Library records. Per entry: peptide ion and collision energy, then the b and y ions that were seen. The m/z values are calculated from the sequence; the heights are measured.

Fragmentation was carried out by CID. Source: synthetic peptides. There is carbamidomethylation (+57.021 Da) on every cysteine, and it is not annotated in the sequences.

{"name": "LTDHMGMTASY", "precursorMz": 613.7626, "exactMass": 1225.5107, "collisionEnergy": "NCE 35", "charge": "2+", "ms2": [[958.412,1000,"b9"],[523.226,700,"b10^2+"],[269.113,660,"y2"],[786.327,450,"b7"],[1045.444,440,"b10"],[887.375,260,"b8"],[441.198,190,"y4"],[182.081,160,"y1"],[479.710,130,"b9^2+"],[340.150,100,"y3"],[598.265,90,"b5"],[1012.386,70,"y9"],[655.287,50,"b6"],[467.225,40,"b4"],[572.238,40,"y5"],[629.260,40,"y6"],[760.300,40,"y7"],[215.139,30,"b2"],[897.359,30,"y8"],[444.191,20,"b8^2+"],[506.697,20,"y9^2+"],[557.221,20,"y10^2+"],[1113.434,20,"y10"],[449.183,10,"y8^2+"]]}

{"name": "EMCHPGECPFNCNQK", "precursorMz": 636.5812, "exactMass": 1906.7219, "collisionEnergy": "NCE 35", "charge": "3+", "ms2": [[454.208,1000,"y7^2+"],[907.409,490,"y7"],[663.288,440,"y5"],[534.224,340,"y8^2+"],[824.327,320,"y13^2+"],[627.255,250,"y10^2+"],[549.245,190,"y4"],[675.782,150,"y11^2+"],[810.356,90,"y6"],[744.311,80,"y12^2+"],[1001.327,70,"b8"],[501.167,60,"b8^2+"],[623.228,60,"b10^2+"],[421.121,50,"b3"],[332.148,40,"y5^2+"],[389.214,40,"y3"],[405.682,30,"y6^2+"],[558.180,30,"b4"],[680.249,30,"b11^2+"],[841.297,30,"b7"],[881.315,20,"b14^2+"],[275.171,10,"y2"],[328.120,10,"b5^2+"],[760.265,10,"b12^2+"]]}

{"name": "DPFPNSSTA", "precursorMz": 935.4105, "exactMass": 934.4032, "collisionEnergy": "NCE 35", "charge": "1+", "ms2": [[576.262,1000,"y6"],[723.331,510,"y7"],[846.363,290,"b8"],[745.315,220,"b7"],[658.283,120,"b6"],[820.384,60,"y8"],[571.251,50,"b5"],[360.155,20,"b3"],[457.208,10,"b4"]]}

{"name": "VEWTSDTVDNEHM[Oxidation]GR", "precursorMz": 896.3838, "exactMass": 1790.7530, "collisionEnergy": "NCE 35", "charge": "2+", "ms2": [[782.328,1000,"y13^2+"],[874.347,970,"y7"],[759.320,818,"y6"],[1074.463,788,"y9"],[1276.522,636,"y11"],[516.235,455,"y4"],[1189.490,424,"y10"],[689.289,364,"y12^2+"],[973.416,364,"y8"],[1377.570,273,"y12"],[846.850,212,"y14^2+"],[1413.592,212,"b12"],[638.765,182,"y11^2+"],[1033.447,182,"b9"],[645.277,151,"y5"],[718.304,151,"b6"],[819.352,151,"b7"],[379.176,121,"y3"],[918.420,121,"b8"],[1560.627,121,"b13"],[415.198,91,"b3"],[537.735,61,"y9^2+"],[1563.649,61,"y13"],[595.249,30,"y10^2+"],[603.277,30,"b5"]]}

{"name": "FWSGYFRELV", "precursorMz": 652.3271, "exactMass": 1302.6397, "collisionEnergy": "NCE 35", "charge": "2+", "ms2": [[593.788,1000,"b9^2+"],[970.499,970,"y8"],[334.155,410,"b2"],[663.382,240,"y5"],[883.467,210,"y7"],[516.314,90,"y4"],[421.187,80,"b3"],[641.272,80,"b5"],[826.446,80,"y6"],[1073.484,80,"b8"],[537.246,70,"b8^2+"],[578.793,70,"y9^2+"],[944.441,50,"b7"],[788.340,40,"b6"],[1186.568,40,"b9"],[478.208,30,"b4"],[485.753,20,"y8^2+"],[1156.579,20,"y9"],[231.170,10,"y2"],[472.724,10,"b7^2+"]]}

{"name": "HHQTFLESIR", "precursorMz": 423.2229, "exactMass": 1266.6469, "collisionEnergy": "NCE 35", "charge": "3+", "ms2": [[504.231,1000,"b4"],[382.719,720,"y6^2+"],[617.362,590,"y5"],[326.154,380,"b5^2+"],[375.235,330,"y3"],[447.217,310,"b7^2+"],[651.300,310,"b5"],[309.184,210,"y5^2+"],[252.619,180,"b4^2+"],[764.384,120,"b6"],[275.125,60,"b2"],[175.119,40,"y1"],[288.203,40,"y2"],[490.733,40,"b8^2+"],[403.184,30,"b3"],[433.243,20,"y7^2+"],[497.272,20,"y8^2+"],[202.095,10,"b3^2+"]]}

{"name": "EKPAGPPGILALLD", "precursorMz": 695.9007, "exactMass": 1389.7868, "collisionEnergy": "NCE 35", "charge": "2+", "ms2": [[629.382,1000,"b13^2+"],[1133.656,600,"y12"],[1144.672,460,"b12"],[677.362,450,"b7"],[572.840,440,"b12^2+"],[1031.588,240,"b11"],[960.551,210,"b10"],[516.298,180,"b11^2+"],[631.379,170,"y13^2+"],[247.129,160,"y2"],[908.545,160,"y9"],[847.467,140,"b9"],[965.567,140,"y10"],[483.256,130,"b5"],[544.334,130,"y5"],[580.309,100,"b6"],[360.213,70,"y3"],[426.235,70,"b4"],[431.250,70,"y4"],[811.492,30,"y8"],[258.145,20,"b2"],[367.695,20,"b8^2+"],[424.237,20,"b9^2+"],[734.383,20,"b8"],[339.184,10,"b7^2+"],[355.198,10,"b3"],[714.440,10,"y7"],[1036.604,10,"y11"],[1257.757,10,"b13"]]}